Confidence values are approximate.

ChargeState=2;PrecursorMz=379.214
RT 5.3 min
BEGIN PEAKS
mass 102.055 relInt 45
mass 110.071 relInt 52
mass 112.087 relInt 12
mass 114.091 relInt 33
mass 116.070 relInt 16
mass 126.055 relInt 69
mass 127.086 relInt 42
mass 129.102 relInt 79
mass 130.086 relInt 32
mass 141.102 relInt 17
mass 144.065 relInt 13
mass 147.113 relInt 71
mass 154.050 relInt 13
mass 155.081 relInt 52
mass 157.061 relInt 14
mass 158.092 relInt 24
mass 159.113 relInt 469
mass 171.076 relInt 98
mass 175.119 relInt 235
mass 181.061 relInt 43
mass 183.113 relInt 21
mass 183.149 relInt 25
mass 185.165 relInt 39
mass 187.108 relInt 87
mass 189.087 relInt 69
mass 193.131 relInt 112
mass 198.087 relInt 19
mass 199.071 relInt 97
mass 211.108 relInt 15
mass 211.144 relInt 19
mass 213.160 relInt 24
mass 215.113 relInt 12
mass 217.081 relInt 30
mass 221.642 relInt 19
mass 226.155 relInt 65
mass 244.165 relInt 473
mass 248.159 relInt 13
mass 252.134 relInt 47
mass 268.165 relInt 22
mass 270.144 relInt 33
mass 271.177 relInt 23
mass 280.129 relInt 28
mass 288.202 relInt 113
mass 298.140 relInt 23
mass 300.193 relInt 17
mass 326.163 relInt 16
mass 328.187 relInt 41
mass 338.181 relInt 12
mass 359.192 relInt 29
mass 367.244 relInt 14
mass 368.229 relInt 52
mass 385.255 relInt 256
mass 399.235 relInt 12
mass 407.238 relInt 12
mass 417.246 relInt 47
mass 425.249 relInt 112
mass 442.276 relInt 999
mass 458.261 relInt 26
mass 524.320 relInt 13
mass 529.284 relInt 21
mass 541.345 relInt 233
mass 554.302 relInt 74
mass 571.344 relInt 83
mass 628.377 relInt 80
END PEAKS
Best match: ESVGPLR (confidence 99%)
Molecular formula: C32H56N10O11; Explained intensity: 63%; Bonds covered: 6 of 6; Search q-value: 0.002; Stretches of unproven order: none
Peak assignments:
175.119: y1
288.202: y2
385.255: y3
442.276: y4
221.642: y4^2
541.345: y5
271.177: y5^2
628.377: y6
217.081: b2
158.092: y1-17
367.244: y3-18
368.229: y3-17
425.249: y4-17
524.320: y5-17
199.071: b2-18
298.140: b3-18
102.055: a1
189.087: a2
127.086: internal-GP-28
155.081: internal-GP
159.113: internal-SV-28
183.149: internal-PL-28
187.108: internal-SV
211.144: internal-PL
268.165: internal-GPL
112.087: immonium R-17

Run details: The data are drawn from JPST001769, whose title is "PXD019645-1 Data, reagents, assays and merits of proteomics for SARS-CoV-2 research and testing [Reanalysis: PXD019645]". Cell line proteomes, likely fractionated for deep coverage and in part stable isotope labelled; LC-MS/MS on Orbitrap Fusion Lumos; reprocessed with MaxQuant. For digestion, trypsin was used. Measurements were performed with Orbitrap Fusion Lumos as the instrument.